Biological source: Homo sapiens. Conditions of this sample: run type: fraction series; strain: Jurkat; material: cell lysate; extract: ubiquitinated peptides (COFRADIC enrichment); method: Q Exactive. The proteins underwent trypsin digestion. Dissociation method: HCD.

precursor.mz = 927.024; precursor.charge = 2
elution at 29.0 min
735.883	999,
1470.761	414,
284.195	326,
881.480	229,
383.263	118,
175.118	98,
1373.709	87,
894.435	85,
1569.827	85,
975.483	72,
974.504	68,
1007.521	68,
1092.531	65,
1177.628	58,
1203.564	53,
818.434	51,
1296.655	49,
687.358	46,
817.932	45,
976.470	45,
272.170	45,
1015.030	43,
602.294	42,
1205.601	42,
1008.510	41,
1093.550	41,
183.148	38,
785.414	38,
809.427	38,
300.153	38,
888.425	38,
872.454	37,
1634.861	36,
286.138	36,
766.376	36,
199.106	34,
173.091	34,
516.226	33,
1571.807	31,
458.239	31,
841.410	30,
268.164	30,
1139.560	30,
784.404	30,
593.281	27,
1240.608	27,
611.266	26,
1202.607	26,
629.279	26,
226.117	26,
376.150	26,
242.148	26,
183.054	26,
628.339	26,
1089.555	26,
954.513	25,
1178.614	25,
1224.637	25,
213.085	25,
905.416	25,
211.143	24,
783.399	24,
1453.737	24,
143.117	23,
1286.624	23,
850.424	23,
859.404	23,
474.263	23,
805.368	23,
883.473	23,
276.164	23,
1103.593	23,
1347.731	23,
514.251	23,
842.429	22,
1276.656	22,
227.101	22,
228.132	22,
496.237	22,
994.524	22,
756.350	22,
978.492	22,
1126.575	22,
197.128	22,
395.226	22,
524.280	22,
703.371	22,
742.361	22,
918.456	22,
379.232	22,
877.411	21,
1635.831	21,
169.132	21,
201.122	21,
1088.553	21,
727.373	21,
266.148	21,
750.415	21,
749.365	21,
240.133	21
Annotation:
- 175.118: y1
- 474.263: y4
- 703.371: y6
- 978.492: y8
- 1092.531: y9
- 1276.656: y11
- 1373.709: y12
- 687.358: y12(2+)
- 1470.761: y13
- 735.883: y13(2+)
- 1569.827: y14
- 785.414: y14(2+)
- 284.195: b2
- 383.263: b3
- 1453.737: y13-17
- 727.373: y13-17(2+)
- 169.132: internal VP-28
- 197.128: internal VP
- 228.132: internal IN
- 266.148: internal PPA
- 300.153: internal ALD
- 379.232: internal PPAI
- 524.280: internal PAINQ
Interpretation: (ac)-LKVPPAINQFTQALDR (prob. 90%)
Modified residues: acetylation on the N-terminus | From protein: Large ribosomal subunit protein eL8 (RPL7A, P62424) | Protein's organism: Homo sapiens